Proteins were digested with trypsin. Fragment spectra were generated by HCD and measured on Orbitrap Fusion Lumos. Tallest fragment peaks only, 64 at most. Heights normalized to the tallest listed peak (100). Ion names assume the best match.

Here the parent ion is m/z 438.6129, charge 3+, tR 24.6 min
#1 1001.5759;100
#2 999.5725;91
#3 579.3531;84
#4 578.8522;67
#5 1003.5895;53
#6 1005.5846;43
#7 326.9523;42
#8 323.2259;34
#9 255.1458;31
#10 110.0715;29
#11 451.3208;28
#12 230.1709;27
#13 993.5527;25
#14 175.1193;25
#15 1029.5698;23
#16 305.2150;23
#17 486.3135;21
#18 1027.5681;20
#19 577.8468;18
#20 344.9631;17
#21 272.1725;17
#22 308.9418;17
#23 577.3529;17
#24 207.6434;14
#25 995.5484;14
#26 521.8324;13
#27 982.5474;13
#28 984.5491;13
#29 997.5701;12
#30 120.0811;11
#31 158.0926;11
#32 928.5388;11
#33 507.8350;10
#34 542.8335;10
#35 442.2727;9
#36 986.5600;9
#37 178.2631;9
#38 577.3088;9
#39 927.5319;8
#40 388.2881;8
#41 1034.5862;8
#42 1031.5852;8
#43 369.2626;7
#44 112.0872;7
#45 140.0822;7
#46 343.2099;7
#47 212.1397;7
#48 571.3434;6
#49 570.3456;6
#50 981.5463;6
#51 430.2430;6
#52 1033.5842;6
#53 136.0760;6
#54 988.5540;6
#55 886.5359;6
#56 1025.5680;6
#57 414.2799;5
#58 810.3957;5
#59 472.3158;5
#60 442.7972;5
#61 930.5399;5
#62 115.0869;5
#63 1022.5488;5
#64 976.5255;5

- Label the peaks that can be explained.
  * 175.12 = y1 +R
* 272.17 = y2 +P
* 343.21 = y3 +A
* 442.27 = y4 +V
* 579.35 = y10^2
* 486.31 = b8^2
* 521.83 = b9^2 +A
* 158.09 = y1-17
* 255.15 = y2-17
* 120.08 = b2-17^2
* 112.09 = imm R-17

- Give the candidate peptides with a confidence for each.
  1. RVFLLRSVAPR - strong

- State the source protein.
  Proline dehydrogenase 1, mitochondrial (Prodh, Q9WU79), residues 5 to 15.

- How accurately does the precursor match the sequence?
  With a calculated m/z of 438.6103, the error comes to +5.8 ppm.

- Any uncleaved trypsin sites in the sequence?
  Cleavage was missed after R1 and R6, for a total of 2.

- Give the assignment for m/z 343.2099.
  The m/z 343.2099 peak is y3, meaning the last 3 residues (APR), charge 1+.